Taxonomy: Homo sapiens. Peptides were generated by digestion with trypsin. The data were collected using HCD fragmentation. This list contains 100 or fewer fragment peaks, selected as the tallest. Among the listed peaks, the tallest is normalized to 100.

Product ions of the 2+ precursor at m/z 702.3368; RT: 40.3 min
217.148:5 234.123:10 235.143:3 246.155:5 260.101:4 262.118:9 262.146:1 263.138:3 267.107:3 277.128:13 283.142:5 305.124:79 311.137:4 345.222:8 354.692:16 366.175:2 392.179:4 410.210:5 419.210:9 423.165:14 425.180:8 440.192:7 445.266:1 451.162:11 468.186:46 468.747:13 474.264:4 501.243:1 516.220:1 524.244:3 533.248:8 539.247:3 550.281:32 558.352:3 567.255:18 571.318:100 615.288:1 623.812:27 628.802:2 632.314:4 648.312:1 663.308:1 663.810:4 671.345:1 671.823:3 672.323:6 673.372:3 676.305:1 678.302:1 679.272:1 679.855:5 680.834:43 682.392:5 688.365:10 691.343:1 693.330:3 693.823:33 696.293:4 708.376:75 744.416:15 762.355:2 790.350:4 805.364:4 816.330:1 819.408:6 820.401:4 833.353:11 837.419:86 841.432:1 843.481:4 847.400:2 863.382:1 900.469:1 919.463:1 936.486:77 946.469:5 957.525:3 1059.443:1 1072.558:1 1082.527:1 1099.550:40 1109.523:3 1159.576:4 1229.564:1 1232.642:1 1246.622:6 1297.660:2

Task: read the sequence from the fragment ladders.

From precursor m/z 702.3368 and charge 2+, the neutral mass comes to 1402.659 Da.

y ladder as read from the C-terminus, with water plus a proton (19.018) as the base:
y2 246.155: +227.137 = a gap that could be A + R, or L/I + N, or Q + V
y3 345.222: +99.067 = V
y4 474.264: +129.042 = E
y5 571.318: +97.054 = P
y6 708.376: +137.058 = H
y7 837.419: +129.043 = E
y8 936.486: +99.067 = V
y9 1099.550: +163.064 = Y
y10 1246.622: +147.072 = F
Delta mass, final y ion to intact peptide (MH+): 157.04 = N with the terminal +43.01

b ions: N-terminus first, starting mass one proton (1.007):
b 305.124: +304.117 = a gap (residues unknown)
b 468.186: +163.062 = Y
b 567.255: +99.069 = V
b 696.293: +129.038 = E
b 833.353: +137.060 = H
b 1059.443: +226.090 = a gap that could be E + P
b 1229.564: +170.121 = a gap that could be A + V, or G + L/I
The last b ion falls 156.09 short of MH+ minus water, which corresponds to R

Joining the ladders at b 1229.564 and y 246.155: 71.05 = A

For the matched peptide, (carb)-NFYVEHPEVAR, the calculated mass is 1402.663 Da.

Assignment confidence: 0.99
Identified fragments: 235.143 is int YV-CO | 246.155 is y2 | 263.138 is int YV | 267.107 is int EH | 277.128 is a2 | 283.142 is int FY-CO | 305.124 is b2 | 311.137 is int FY | 345.222 is y3 | 354.692 is y6²⁺ | 366.175 is int VEH | 392.179 is int YVE | 410.210 is y7-H2O²⁺ | 419.210 is y7²⁺ | 440.192 is a3 | 451.162 is b3-NH3 | 468.186 is b3 | 468.747 is y8²⁺ | 474.264 is y4 | 539.247 is int FYVE | 550.281 is y9²⁺ | 567.255 is b4 | 571.318 is y5 | 623.812 is y10²⁺ | 679.272 is b5-NH3 | 691.343 is y6-NH3 | 693.330 is p-H2O²⁺ | 693.823 is p-NH3²⁺ | 696.293 is b5 | 708.376 is y6 | 805.364 is a6 | 816.330 is b6-NH3 | 819.408 is y7-H2O | 833.353 is b6 | 837.419 is y7 | 919.463 is y8-NH3 | 936.486 is y8 | 1059.443 is b8 | 1082.527 is y9-NH3 | 1099.550 is y9 | 1229.564 is b10 | 1246.622 is y10